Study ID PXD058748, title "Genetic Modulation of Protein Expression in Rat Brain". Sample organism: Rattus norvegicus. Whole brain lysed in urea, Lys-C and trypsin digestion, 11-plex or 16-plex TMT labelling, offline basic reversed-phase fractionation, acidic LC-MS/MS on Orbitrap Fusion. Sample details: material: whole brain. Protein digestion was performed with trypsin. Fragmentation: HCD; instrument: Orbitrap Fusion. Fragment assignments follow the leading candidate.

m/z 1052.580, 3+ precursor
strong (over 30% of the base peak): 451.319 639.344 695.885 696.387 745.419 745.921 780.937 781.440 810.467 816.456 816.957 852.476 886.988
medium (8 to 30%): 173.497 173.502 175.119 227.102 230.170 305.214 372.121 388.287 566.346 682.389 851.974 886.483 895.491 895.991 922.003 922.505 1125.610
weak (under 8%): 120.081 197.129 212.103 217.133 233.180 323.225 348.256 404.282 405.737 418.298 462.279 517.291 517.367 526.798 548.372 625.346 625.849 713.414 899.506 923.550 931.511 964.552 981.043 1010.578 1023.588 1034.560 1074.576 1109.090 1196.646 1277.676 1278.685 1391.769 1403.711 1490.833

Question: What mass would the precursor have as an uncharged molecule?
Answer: 3154.718 Da [(m/z − 1.00728) × 3].

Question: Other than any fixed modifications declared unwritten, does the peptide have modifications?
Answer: Modified: yes (a TMTpro tag on the N-terminus and a TMTpro tag on K24).

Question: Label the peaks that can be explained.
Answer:
- 120.081: Imm-F
- 227.102: int(PE)
- 305.214: tag ion
- 405.737: y4(2+)
- 451.319: y1
- 462.279: y5(2+)
- 517.291: b6-H2O(2+)
- 566.346: y2
- 639.344: b8(2+)
- 695.885: b9(2+)
- 696.387: y3-NH3
- 713.414: y3
- 745.419: b10(2+)
- 745.921: b10(2+) 13C
- 780.937: b11(2+)
- 781.440: b11(2+) 13C
- 810.467: y4
- 816.456: b12(2+)
- 816.957: b12(2+) 13C
- 851.974: b13(2+)
- 886.483: b14-H2O(2+)
- 895.491: b14(2+)
- 895.991: b14(2+) 13C
- 922.003: b15-H2O(2+)
- 922.505: b15-NH3(2+)
- 923.550: y5
- 931.511: y16-NH3(2+)
- 964.552: b5
- 1010.578: y6
- 1034.560: b6-NH3
- 1125.610: y7
- 1196.646: y8
- 1277.676: b8
- 1278.685: y9-NH3

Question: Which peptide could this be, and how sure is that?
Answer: {"[+304.2071]-RNEFLSPELVAAASAVADSLPFDK[+304.2071]": "99%"}

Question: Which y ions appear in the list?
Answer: y1, y2, y3, y4, y5, y6, y7 and y8.